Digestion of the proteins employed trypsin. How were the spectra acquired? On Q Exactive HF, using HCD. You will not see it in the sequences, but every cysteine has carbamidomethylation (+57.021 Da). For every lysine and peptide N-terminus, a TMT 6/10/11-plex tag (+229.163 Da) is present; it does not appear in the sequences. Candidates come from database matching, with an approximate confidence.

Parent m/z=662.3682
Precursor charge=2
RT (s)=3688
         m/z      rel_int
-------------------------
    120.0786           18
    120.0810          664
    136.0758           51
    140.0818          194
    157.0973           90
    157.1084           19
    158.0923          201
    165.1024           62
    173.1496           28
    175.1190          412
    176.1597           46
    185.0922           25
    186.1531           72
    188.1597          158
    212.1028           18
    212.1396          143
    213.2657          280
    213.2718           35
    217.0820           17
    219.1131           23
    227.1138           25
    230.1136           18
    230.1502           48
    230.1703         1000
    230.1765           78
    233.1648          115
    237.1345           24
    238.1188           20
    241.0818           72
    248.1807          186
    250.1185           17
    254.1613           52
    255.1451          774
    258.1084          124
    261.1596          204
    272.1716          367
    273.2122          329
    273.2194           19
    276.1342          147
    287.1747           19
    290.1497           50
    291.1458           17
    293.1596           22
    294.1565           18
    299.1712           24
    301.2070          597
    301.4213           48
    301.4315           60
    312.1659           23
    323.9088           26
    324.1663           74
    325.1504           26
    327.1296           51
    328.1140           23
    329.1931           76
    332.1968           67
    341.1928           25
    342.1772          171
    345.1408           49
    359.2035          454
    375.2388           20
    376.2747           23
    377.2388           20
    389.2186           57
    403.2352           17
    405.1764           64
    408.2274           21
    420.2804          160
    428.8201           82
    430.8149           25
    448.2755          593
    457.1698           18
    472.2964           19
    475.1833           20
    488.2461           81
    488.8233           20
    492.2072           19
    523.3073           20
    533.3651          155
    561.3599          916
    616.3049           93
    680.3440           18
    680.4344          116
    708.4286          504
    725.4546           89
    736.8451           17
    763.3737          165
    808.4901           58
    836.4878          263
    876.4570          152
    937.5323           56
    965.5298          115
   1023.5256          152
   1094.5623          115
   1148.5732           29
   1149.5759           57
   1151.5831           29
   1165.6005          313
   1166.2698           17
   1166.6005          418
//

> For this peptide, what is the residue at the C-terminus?
Arginine [R].

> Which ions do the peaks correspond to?
175.12 [y1 +R]; 272.17 [y2 +P]; 359.20 [y3 +S]; 488.25 [y4 +E]; 616.30 [y5 +Q]; 763.37 [y6 +F]; 876.46 [y7 +L]; 1023.53 [y8 +F]; 301.21 [b1 +A]; 448.28 [b2 +F]; 561.36 [b3 +L]; 708.43 [b4 +F]; 836.49 [b5 +Q]; 965.53 [b6 +E]; 157.11 [y1-H2O]; 158.09 [y1-NH3]; 254.16 [y2-H2O]; 255.15 [y2-NH3]; 341.19 [y3-H2O]; 342.18 [y3-NH3]; 273.21 [a1]; 420.28 [a2]; 533.37 [a3]; 680.43 [a4]; 808.49 [a5]; 937.53 [a6]; 157.10 [int SP-CO]; 185.09 [int SP]; 217.08 [int ES]; 230.11 [int QE-CO]; 233.16 [int FL-CO]; 258.11 [int QE]; 261.16 [int FL]; 276.13 [int FQ]; 327.13 [int QES-H2O]; 345.14 [int QES]; 389.22 [int LFQ]; 405.18 [int FQE]; 408.23 [int FLF]; 492.21 [int FQES]; 120.08 [F immonium]; 230.17 [intact tag]

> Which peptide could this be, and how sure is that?
1) AFLFQESPR - very high, 99%

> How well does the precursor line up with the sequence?
With a calculated m/z of 662.3666, the error comes to +2.5 ppm.

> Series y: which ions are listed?
y1, y2, y3, y4, y5, y6, y7 and y8.

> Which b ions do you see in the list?
b1, b2, b3, b4, b5 and b6.